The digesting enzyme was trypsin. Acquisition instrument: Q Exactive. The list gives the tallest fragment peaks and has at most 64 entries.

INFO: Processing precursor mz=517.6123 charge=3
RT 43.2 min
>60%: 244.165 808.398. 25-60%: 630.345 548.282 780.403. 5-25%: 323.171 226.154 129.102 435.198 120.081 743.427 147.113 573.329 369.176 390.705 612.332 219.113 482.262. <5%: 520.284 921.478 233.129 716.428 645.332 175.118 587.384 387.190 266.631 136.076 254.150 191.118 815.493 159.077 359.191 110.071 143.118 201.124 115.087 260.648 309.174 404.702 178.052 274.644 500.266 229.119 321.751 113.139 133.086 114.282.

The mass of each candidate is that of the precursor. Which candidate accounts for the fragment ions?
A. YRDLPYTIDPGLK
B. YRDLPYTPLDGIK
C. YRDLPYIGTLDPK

Best fit: C
Match counts for b and y ions: 9 for A, 9 for B and 14 for C.

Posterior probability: 0.99
Assigned peaks:
- 129.102: y1-H2O
- 136.076: imm(Y)
- 147.113: y1
- 159.077: int. GT
- 201.124: int. DL-CO
- 226.154: y2-H2O
- 229.119: int. DL
- 244.165: y2
- 274.644: b4^2
- 323.171: b5^2
- 359.191: y3
- 387.190: int. GTLD
- 404.702: b6^2
- 435.198: b3
- 520.284: a4
- 548.282: b4
- 573.329: y5
- 612.332: y6-H2O
- 630.345: y6
- 645.332: b5
- 743.427: y7
- 780.403: a6
- 808.398: b6
- 921.478: b7